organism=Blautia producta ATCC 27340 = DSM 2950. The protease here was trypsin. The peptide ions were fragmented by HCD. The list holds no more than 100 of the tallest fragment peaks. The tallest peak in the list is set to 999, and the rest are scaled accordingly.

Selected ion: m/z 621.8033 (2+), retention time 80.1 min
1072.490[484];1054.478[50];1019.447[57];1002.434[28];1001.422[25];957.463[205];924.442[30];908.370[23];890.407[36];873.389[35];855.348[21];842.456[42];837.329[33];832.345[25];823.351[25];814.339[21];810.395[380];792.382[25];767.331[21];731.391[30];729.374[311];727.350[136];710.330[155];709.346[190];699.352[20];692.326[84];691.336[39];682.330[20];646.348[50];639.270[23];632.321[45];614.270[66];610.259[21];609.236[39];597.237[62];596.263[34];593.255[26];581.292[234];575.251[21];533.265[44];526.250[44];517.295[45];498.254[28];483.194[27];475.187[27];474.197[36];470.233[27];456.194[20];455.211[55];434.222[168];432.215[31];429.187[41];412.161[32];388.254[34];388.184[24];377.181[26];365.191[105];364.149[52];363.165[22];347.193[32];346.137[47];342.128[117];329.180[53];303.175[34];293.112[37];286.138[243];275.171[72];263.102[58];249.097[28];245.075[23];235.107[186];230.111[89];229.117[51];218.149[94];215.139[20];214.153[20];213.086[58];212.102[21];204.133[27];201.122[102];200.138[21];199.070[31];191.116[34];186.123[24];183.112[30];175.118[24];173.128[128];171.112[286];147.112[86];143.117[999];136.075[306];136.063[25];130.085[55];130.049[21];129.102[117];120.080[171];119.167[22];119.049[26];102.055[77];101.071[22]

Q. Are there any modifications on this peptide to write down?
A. No, none to report.

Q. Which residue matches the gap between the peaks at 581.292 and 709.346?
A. The step is 128.054; glutamine (Q) has residue mass 128.059 and matches it.

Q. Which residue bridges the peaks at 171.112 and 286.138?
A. Gap of 115.026 observed, consistent with residue mass 115.027 for aspartate (D).

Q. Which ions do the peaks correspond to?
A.
147.112,y1
218.149,y2
347.193,y3
434.222,y4
581.292,y5
709.346,y6
810.395,y7
957.463,y8
1072.490,y9
171.112,b2
286.138,b3
129.102,y1-H2O
130.085,y1-NH3
200.138,y2-H2O
201.122,y2-NH3
329.180,y3-H2O
691.336,y6-H2O
692.326,y6-NH3
792.382,y7-H2O
470.233,y8-H2O++
1054.478,y9-H2O
143.117,a2
212.102,int(TQ-H2O)
229.117,int(ID)
230.111,int(TQ)
235.107,int(FS)
263.102,int(DF)
346.137,int(DFT-H2O)
363.165,int(QFS)
364.149,int(DFT)
377.181,int(FTQ)
101.071,imm Q
102.055,imm E
120.080,imm F

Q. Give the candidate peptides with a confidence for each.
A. GIDFTQFSEAK
Reliability: confident
Further peaks fit a co-eluting peptide: QHYANLYEIPDELAGK, 3+, precursor 620.98. Ions: y2 204.133, y3 275.171, y4 388.254, b3 429.187, y5 517.295, y6 632.321, b6 727.350, y7 729.374, y8 842.456, b7 890.407, b8 1019.447